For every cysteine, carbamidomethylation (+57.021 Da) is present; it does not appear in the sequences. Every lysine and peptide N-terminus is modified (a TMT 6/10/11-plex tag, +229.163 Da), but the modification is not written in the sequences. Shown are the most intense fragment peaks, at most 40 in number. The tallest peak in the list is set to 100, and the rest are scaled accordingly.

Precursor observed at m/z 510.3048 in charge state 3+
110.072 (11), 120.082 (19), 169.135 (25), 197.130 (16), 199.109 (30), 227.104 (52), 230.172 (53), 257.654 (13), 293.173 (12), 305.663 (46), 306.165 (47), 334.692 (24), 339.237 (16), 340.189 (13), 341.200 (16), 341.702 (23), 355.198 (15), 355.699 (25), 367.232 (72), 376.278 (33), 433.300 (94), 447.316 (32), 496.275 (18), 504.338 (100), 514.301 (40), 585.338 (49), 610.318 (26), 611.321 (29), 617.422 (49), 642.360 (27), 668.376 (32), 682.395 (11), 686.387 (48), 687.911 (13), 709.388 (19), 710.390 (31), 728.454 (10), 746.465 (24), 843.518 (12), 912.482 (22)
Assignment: HFATPELAGK
Match confidence: 99%
Cleavages seen: 9 of 9
Taxon: Desulfitobacterium hafniense
Measured neutral mass: 1527.893 Da
Order not shown by the fragments: none
Fragment assignments:
376.278  y1+
433.300  y2+
504.338  y3+
617.422  y4+
746.465  y5+
843.518  y6+
367.232  b1+
514.301  b2+
257.654  b2++
585.338  b3+
293.173  b3++
686.387  b4+
912.482  b6+
728.454  y5-H2O+
668.376  b4-H2O+
334.692  b4-H2O++
339.237  a1+
199.109  int. TP
227.104  int. PE
340.189  int. PEL
110.072  imm H
120.082  imm F
230.172  intact tag

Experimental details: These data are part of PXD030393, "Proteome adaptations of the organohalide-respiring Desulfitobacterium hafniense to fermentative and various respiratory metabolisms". The specimen is from Desulfitobacterium hafniense DCB-2. Sample details: strain: DCB-2; material: cells; extract: OFF-Gel peptide fraction; fraction: 09. Proteins were proteolysed with trypsin. Run on Orbitrap Fusion Lumos, fragmented with HCD.